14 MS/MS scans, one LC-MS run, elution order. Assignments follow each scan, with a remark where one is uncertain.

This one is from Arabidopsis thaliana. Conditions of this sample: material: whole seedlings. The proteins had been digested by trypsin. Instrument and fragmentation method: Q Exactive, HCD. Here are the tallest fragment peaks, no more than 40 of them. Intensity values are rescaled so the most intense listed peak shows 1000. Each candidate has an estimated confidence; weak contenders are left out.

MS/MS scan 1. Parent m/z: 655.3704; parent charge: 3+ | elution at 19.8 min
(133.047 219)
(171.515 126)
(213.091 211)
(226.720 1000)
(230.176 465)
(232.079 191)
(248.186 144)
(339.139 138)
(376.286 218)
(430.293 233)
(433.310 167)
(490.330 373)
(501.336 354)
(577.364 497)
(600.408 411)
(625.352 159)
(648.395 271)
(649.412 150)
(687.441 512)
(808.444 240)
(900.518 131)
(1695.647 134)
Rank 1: [TMT6plex]-TVAVSPDGSLC[Carbamidomethyl]ASGGK[TMT6plex]
Match confidence: 0.99
Other possibilities: none found
Calculated mass: 1963.0450 Da
Precursor mass error: +22.6 ppm
Fragment assignments:
m/z 376.29: y1+
m/z 433.31: y2+
m/z 490.33: y3+
m/z 577.36: y4+
m/z 648.40: y5+
m/z 808.44: y6+
m/z 430.29: b2+
m/z 501.34: b3+
m/z 600.41: b4+
m/z 687.44: b5+
m/z 213.09: internal-PD
m/z 232.08: internal-C[Carbamidomethyl]A
m/z 133.05: immonium C(cam)
m/z 230.18: intact tag

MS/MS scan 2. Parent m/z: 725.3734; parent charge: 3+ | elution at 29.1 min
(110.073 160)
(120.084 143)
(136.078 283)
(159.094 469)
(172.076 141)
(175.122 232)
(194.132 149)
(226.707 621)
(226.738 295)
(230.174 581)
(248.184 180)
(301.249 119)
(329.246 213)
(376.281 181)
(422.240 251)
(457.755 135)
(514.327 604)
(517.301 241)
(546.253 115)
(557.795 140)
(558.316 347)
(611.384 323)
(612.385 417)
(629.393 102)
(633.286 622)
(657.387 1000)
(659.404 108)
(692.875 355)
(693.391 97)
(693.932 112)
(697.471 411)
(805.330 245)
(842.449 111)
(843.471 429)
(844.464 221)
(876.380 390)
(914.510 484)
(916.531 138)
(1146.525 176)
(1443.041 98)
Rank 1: [TMT6plex]-EQAVWALGNVAGDSPNC[Carbamidomethyl]R picked at isotope +1
Match confidence: 0.99
Other possibilities: none found
Calculated mass: 2172.0585 Da
Fragment assignments:
m/z 175.12: y1+
m/z 546.25: y4+
m/z 633.29: y5+
m/z 805.33: y7+
m/z 876.38: y8+
m/z 1146.53: y11+
m/z 558.32: b3+
m/z 657.39: b4+
m/z 843.47: b5+
m/z 914.51: b6+
m/z 629.39: a4+
m/z 159.09: immonium W
m/z 230.17: intact tag
m/z 844.46: b5+ iso1

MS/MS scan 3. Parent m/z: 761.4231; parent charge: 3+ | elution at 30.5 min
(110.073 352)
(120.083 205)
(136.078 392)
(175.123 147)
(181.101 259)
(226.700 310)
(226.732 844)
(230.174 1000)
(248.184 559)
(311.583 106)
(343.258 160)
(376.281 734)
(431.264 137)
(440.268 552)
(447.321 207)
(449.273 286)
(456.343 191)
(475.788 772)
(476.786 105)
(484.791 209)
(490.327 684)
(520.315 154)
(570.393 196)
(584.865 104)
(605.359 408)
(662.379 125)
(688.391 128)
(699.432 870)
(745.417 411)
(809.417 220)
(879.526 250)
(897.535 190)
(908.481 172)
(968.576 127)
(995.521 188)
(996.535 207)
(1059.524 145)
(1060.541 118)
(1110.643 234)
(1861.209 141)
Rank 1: [TMT6plex]-IINEPTAAALSYGM[Oxidation]N[Deamidated]NK[TMT6plex]
Match confidence: 0.95
Other possibilities: none found
Calculated mass: 2281.2030 Da
Precursor mass error: +19.5 ppm
Fragment assignments:
m/z 376.28: y1+
m/z 490.33: y2+
m/z 605.36: y3+
m/z 809.42: y5+
m/z 1059.52: y7+
m/z 343.26: b1+
m/z 456.34: b2+
m/z 570.39: b3+
m/z 699.43: b4+
m/z 897.54: b6+
m/z 968.58: b7+
m/z 1110.64: b9+
m/z 688.39: y4-CH4SO+
m/z 745.42: y5-CH4SO+
m/z 908.48: y6-CH4SO+
m/z 995.52: y7-CH4SO+
m/z 879.53: b6-H2O+
m/z 136.08: immonium Y
m/z 230.17: intact tag
m/z 996.54: y7-CH4SO+ iso1
m/z 1060.54: y7+ iso1

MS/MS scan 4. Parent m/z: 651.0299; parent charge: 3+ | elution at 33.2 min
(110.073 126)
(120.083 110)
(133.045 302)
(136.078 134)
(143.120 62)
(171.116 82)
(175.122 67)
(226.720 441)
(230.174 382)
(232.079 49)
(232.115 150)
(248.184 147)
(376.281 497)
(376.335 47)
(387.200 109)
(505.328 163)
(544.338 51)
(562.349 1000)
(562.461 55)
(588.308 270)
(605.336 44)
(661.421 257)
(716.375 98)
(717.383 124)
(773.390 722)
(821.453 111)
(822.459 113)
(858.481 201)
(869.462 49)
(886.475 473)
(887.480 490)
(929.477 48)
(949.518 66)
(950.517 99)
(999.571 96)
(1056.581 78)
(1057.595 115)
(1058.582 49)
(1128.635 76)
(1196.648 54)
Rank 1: [TMT6plex]-GWDQGLLGAC[Carbamidomethyl]VGEK[TMT6plex] picked at isotope +3
Match confidence: 0.99
Other possibilities: none found
Calculated mass: 1947.0290 Da
Fragment assignments:
m/z 376.28: y1+
m/z 505.33: y2+
m/z 562.35: y3+
m/z 661.42: y4+
m/z 821.45: y5+
m/z 949.52: y7+
m/z 588.31: b3+
m/z 716.38: b4+
m/z 773.39: b5+
m/z 886.48: b6+
m/z 999.57: b7+
m/z 1056.58: b8+
m/z 544.34: y3-H2O+
m/z 869.46: b6-NH3+
m/z 858.48: a6+
m/z 143.12: internal-GL-CO
m/z 171.12: internal-GL
m/z 232.08: internal-AC[Carbamidomethyl]
m/z 133.05: immonium C(cam)
m/z 230.17: intact tag
m/z 717.38: b4+ iso1
m/z 822.46: y5+ iso1
m/z 887.48: b6+ iso1
m/z 950.52: y7+ iso1
m/z 1057.60: b8+ iso1
m/z 1058.58: b8+ iso2

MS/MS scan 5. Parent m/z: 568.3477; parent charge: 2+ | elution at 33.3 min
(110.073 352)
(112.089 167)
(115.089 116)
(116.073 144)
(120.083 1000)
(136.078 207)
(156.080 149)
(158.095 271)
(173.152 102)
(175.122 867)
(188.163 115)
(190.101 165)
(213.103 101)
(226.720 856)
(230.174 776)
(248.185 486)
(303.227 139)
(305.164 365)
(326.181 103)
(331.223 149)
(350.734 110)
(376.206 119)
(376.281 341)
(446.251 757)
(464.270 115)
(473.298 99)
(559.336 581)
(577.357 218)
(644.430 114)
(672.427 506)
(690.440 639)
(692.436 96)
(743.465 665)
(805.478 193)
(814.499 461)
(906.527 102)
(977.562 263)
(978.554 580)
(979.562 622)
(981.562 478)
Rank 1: [TMT6plex]-TDILAAFR
Match confidence: 0.99
Other possibilities: none found
Calculated mass: 1134.6600 Da
Precursor mass error: +18.3 ppm
Fragment assignments:
m/z 175.12: y1+
m/z 464.27: y4+
m/z 577.36: y5+
m/z 690.44: y6+
m/z 805.48: y7+
m/z 331.22: b1+
m/z 446.25: b2+
m/z 559.34: b3+
m/z 672.43: b4+
m/z 743.47: b5+
m/z 814.50: b6+
m/z 158.10: y1-NH3+
m/z 305.16: y2-NH3+
m/z 376.21: y3-NH3+
m/z 303.23: a1+
m/z 644.43: a4+
m/z 112.09: immonium R-NH3
m/z 120.08: immonium F
m/z 230.17: intact tag

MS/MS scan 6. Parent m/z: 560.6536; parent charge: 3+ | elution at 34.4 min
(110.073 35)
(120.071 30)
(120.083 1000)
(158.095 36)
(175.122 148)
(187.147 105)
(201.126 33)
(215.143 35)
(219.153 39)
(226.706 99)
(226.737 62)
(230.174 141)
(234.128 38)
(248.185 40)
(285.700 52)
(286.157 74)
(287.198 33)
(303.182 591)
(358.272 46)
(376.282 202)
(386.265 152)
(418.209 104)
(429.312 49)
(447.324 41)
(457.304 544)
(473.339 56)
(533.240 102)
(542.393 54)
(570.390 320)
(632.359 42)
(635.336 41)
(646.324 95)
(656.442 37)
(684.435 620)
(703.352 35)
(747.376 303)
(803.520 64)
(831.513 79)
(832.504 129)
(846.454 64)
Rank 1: [TMT6plex]-GVAINFVTLDDQR picked at isotope +3
Match confidence: 0.99
Other possibilities: none found
Calculated mass: 1675.9096 Da
Fragment assignments:
m/z 175.12: y1+
m/z 303.18: y2+
m/z 418.21: y3+
m/z 533.24: y4+
m/z 646.32: y5+
m/z 747.38: y6+
m/z 287.20: b1+
m/z 386.27: b2+
m/z 457.30: b3+
m/z 570.39: b4+
m/z 684.44: b5+
m/z 831.51: b6+
m/z 158.10: y1-NH3+
m/z 286.16: y2-NH3+
m/z 358.27: a2+
m/z 429.31: a3+
m/z 542.39: a4+
m/z 656.44: a5+
m/z 803.52: a6+
m/z 187.15: internal-TL-CO
m/z 201.13: internal-VT
m/z 215.14: internal-TL
m/z 120.08: immonium F
m/z 230.17: intact tag
m/z 832.50: b6+ iso1

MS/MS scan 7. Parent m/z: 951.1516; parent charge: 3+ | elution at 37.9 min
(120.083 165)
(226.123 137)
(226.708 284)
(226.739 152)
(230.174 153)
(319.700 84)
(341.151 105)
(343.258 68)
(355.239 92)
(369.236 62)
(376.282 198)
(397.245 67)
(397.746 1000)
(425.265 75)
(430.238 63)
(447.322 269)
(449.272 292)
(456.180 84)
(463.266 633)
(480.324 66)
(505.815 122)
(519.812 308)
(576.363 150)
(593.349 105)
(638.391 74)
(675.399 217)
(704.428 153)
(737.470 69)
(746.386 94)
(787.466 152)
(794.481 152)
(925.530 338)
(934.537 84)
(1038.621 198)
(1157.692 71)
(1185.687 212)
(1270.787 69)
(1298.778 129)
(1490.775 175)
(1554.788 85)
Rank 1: [TMT6plex]-LC[Carbamidomethyl]DQISDAVLDAC[Carbamidomethyl]LEQDPDSK[TMT6plex] picked at isotope +1
Match confidence: 0.60
Other possibilities: none found
Fragment assignments:
m/z 376.28: y1+
m/z 675.40: y4+
m/z 343.26: b1+
m/z 746.39: b4+
m/z 230.17: intact tag

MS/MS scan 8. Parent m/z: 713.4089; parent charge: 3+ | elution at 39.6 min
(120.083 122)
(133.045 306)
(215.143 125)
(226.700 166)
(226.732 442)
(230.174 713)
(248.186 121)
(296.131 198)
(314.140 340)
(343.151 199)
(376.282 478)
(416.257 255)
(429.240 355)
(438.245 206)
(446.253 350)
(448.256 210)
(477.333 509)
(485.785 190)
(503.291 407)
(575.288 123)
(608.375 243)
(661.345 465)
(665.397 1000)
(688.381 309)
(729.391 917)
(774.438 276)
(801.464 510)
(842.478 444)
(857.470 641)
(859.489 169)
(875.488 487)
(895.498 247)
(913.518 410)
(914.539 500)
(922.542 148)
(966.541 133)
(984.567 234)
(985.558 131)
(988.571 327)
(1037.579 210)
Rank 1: [TMT6plex]-TN[Deamidated]NTLTIIDSGIGMTK[TMT6plex]
Match confidence: 0.85
Other possibilities: [TMT6plex]-TNN[Deamidated]TLTIIDSGIGMTK[TMT6plex] - 0.10
Calculated mass: 2137.1706 Da
Precursor mass error: +16.0 ppm
Fragment assignments (first sequence):
m/z 376.28: y1+
m/z 477.33: y2+
m/z 608.38: y3+
m/z 665.40: y4+
m/z 922.54: y7+
m/z 1037.58: y8+
m/z 446.25: b2+
m/z 661.35: b4+
m/z 774.44: b5+
m/z 875.49: b6+
m/z 988.57: b7+
m/z 895.50: y15-H2O++
m/z 857.47: b6-H2O+
m/z 429.24: internal-IIDS
m/z 230.17: intact tag

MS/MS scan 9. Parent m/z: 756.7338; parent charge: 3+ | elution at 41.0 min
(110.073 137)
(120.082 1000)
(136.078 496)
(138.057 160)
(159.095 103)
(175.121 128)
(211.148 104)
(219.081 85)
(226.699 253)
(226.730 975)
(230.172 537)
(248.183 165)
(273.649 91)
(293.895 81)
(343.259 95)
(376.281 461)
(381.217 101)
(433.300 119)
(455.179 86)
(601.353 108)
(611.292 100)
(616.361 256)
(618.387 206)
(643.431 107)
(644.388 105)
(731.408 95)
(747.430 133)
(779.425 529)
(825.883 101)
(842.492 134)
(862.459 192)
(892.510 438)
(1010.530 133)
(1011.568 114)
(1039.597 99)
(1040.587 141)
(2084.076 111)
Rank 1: [TMT6plex]-GVETYLFAM[Oxidation]FDENQK[TMT6plex] picked at isotope +2
Match confidence: 0.99
Other possibilities: none found
Calculated mass: 2265.1393 Da
Fragment assignments:
m/z 376.28: y1+
m/z 618.39: y3+
m/z 747.43: y4+
m/z 862.46: y5+
m/z 616.36: b4+
m/z 779.43: b5+
m/z 892.51: b6+
m/z 601.35: y3-NH3+
m/z 219.08: internal-AM[Oxidation]
m/z 120.08: immonium F
m/z 136.08: immonium Y
m/z 230.17: intact tag

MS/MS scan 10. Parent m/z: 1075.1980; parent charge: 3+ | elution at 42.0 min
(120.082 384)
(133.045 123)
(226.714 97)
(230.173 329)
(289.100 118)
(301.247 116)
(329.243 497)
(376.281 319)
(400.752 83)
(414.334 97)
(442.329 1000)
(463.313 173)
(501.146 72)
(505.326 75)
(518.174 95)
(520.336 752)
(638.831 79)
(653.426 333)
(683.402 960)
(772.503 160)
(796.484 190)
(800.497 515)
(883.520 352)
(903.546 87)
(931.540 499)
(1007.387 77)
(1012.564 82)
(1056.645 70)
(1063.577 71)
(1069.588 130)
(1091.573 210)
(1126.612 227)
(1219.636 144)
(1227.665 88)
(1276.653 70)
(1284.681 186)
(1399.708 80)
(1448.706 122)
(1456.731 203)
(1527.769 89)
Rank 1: [TMT6plex]-VIPNFMC[Carbamidomethyl]QGGDFTAGN[Deamidated]GTGGESIYGSK[TMT6plex]
Match confidence: 0.90
Other possibilities: none found
Calculated mass: 3222.5367 Da
Precursor mass error: +11.0 ppm
From protein: Peptidyl-prolyl cis-trans isomerase CYP18-3 (CYP18-3, P34790)
Location: 63-89
Fragment assignments:
m/z 376.28: y1+
m/z 463.31: y2+
m/z 520.34: y3+
m/z 683.40: y4+
m/z 796.48: y5+
m/z 883.52: y6+
m/z 1012.56: y7+
m/z 1069.59: y8+
m/z 1126.61: y9+
m/z 1227.67: y10+
m/z 1284.68: y11+
m/z 1399.71: y12+
m/z 1456.73: y13+
m/z 1527.77: y14+
m/z 329.24: b1+
m/z 442.33: b2+
m/z 653.43: b4+
m/z 800.50: b5+
m/z 931.54: b6+
m/z 1091.57: b7+
m/z 1219.64: b8+
m/z 1276.65: b9+
m/z 1448.71: b11+
m/z 301.25: a1+
m/z 414.33: a2+
m/z 772.50: a5+
m/z 903.55: a6+
m/z 1063.58: a7+
m/z 289.10: internal-C[Carbamidomethyl]Q
m/z 120.08: immonium F
m/z 133.05: immonium C(cam)
m/z 230.17: intact tag

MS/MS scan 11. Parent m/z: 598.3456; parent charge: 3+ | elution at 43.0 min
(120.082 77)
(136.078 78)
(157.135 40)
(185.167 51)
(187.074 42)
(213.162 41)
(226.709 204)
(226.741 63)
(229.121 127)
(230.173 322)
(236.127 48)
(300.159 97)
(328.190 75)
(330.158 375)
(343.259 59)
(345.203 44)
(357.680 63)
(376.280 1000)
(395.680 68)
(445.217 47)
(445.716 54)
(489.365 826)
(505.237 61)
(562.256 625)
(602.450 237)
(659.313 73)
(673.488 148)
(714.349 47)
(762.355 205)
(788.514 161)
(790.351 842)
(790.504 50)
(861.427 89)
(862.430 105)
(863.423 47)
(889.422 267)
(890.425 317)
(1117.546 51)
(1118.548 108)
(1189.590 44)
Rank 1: [TMT6plex]-DC[Carbamidomethyl]GPMVLDALIK[TMT6plex] picked at isotope +3
Match confidence: 0.99
Other possibilities: none found
Calculated mass: 1788.9884 Da
Fragment assignments:
m/z 376.28: y1+
m/z 489.37: y2+
m/z 602.45: y3+
m/z 673.49: y4+
m/z 788.51: y5+
m/z 345.20: b1+
m/z 505.24: b2+
m/z 562.26: b3+
m/z 659.31: b4+
m/z 790.35: b5+
m/z 889.42: b6+
m/z 1117.55: b8+
m/z 762.36: a5+
m/z 861.43: a6+
m/z 185.17: internal-VL-CO
m/z 187.07: internal-DA
m/z 213.16: internal-VL
m/z 229.12: internal-LD
m/z 300.16: internal-LDA
m/z 328.19: internal-VLD
m/z 230.17: intact tag
m/z 862.43: a6+ iso1
m/z 863.42: a6+ iso2
m/z 890.43: b6+ iso1
m/z 1118.55: b8+ iso1

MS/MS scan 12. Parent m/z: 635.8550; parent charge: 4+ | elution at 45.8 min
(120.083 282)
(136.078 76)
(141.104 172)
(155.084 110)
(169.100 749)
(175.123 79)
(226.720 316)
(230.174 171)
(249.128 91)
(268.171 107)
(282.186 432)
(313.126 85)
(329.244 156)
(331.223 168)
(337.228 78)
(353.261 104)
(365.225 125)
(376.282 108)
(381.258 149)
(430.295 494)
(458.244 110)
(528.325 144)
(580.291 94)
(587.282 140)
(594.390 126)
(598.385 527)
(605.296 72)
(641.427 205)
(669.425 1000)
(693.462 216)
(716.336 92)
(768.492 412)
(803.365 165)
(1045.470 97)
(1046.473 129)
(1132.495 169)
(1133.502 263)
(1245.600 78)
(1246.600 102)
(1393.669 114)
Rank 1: [TMT6plex]-TVPAAVPAIVFLSGGQSEEEAT[Dehydrated]R
Match confidence: 0.55
Other possibilities: [TMT6plex]-TVPAAVPAIVFLSGGQSEEE[Dehydrated]ATR - 0.20; [TMT6plex]-TVPAAVPAIVFLSGGQSE[Dehydrated]EEATR - 0.05
Fragment assignments (first sequence):
m/z 175.12: y1+
m/z 458.24: y4+
m/z 587.28: y5+
m/z 716.34: y6+
m/z 803.37: y7+
m/z 1045.47: y10+
m/z 1132.50: y11+
m/z 1245.60: y12+
m/z 331.22: b1+
m/z 430.30: b2+
m/z 598.39: b4+
m/z 669.43: b5+
m/z 768.49: b6+
m/z 641.43: a5+
m/z 141.10: internal-PA-CO
m/z 155.08: internal-AT[Dehydrated]
m/z 169.10: internal-PA
m/z 268.17: internal-VPA
m/z 282.19: internal-PAI
m/z 381.26: internal-VPAI
m/z 528.33: internal-PAIVF
m/z 120.08: immonium F
m/z 230.17: intact tag
m/z 1246.60: y12+ iso1

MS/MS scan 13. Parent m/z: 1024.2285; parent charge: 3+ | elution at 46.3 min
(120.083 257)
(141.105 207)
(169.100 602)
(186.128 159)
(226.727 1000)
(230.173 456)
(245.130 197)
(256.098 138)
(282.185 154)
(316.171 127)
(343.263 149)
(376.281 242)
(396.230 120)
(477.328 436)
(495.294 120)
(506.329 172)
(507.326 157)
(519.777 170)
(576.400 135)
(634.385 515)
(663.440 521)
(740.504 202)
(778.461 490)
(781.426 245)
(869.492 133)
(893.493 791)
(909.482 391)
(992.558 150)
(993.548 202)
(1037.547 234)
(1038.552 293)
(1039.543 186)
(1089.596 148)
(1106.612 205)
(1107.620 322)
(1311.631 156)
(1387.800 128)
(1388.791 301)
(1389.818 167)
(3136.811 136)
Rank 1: [TMT6plex]-LYQM[Oxidation]QQNGTLLFPAINVN[Deamidated]DSVTK[TMT6plex] picked at isotope +1
Match confidence: 0.90
Other possibilities: none found
Calculated mass: 3068.6258 Da
Fragment assignments:
m/z 376.28: y1+
m/z 477.33: y2+
m/z 576.40: y3+
m/z 663.44: y4+
m/z 778.46: y5+
m/z 893.49: y6+
m/z 992.56: y7+
m/z 1106.61: y8+
m/z 1387.80: y11+
m/z 343.26: b1+
m/z 506.33: b2+
m/z 634.39: b3+
m/z 781.43: b4+
m/z 909.48: b5+
m/z 1037.55: b6+
m/z 1089.60: y8-NH3+
m/z 141.11: internal-PA-CO
m/z 169.10: internal-PA
m/z 245.13: internal-FP
m/z 282.19: internal-PAI
m/z 316.17: internal-FPA
m/z 396.23: internal-PAIN
m/z 495.29: internal-PAINV
m/z 120.08: immonium F
m/z 230.17: intact tag
m/z 507.33: b2+ iso1
m/z 993.55: y7+ iso1
m/z 1038.55: b6+ iso1
m/z 1039.54: b6+ iso2
m/z 1107.62: y8+ iso1
m/z 1388.79: y11+ iso1

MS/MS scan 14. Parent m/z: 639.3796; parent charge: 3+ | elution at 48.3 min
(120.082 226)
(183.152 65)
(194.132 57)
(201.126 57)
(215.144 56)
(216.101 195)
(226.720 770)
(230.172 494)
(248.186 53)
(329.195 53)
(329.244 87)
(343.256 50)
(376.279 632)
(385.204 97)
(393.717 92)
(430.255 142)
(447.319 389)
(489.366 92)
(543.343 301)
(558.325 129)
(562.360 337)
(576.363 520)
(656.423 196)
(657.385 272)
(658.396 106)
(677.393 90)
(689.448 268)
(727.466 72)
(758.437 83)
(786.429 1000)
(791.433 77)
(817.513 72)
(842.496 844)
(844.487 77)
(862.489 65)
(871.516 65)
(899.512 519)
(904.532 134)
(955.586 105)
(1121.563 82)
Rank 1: [TMT6plex]-VVDLADIVANN[Deamidated]WK[TMT6plex]
Match confidence: 0.85
Other possibilities: [TMT6plex]-VVDLADIVAN[Deamidated]NWK[TMT6plex] - 0.15
Calculated mass: 1915.0821 Da
Precursor mass error: +18.2 ppm
Fragment assignments (first sequence):
m/z 376.28: y1+
m/z 562.36: y2+
m/z 677.39: y3+
m/z 791.43: y4+
m/z 862.49: y5+
m/z 329.24: b1+
m/z 543.34: b3+
m/z 656.42: b4+
m/z 727.47: b5+
m/z 842.50: b6+
m/z 955.59: b7+
m/z 230.17: intact tag